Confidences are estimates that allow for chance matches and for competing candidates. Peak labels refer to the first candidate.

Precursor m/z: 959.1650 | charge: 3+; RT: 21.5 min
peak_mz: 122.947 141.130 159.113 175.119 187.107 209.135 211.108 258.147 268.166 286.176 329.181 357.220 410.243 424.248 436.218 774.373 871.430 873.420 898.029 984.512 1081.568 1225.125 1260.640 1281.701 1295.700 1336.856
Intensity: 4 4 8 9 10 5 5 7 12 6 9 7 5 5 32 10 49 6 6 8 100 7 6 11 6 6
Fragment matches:
m/z 1081.568: y10
m/z 871.430: y8
m/z 436.218: y8²⁺
m/z 268.166: b3-H2O
m/z 1281.701: y12
m/z 187.107: b2
m/z 774.373: y7
m/z 329.181: int SVAA
m/z 175.119: y1
m/z 984.512: y9
m/z 159.113: a2
m/z 357.220: b4
m/z 258.147: int SVA
m/z 286.176: b3
m/z 410.243: b5-H2O
Putative IDs:
1. VSVAAGSEEDHKLGTLSLPLPPAQTSDR (prob. 0.90)
PTMs: none | Explained intensity: 82% | Protein match: DNA-directed RNA polymerase I subunit RPA49 (POLR1E, Q9GZS1) | Residues: 384-411 | Taxon: Homo sapiens | Observed mass: 2874.473 Da | Stretches of unproven order: V1-S2, A5-L16, S17-L18, P22-D27

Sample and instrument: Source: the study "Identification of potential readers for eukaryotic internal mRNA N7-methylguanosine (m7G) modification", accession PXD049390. Species sampled: Homo sapiens. Sample conditions: strain: HepG2; material: cell lysate; extract: biotinylated RNA probe streptavidin pull-down; fraction: gel band 05. The digest was prepared with trypsin. Mass spectrometer: Orbitrap Fusion Lumos.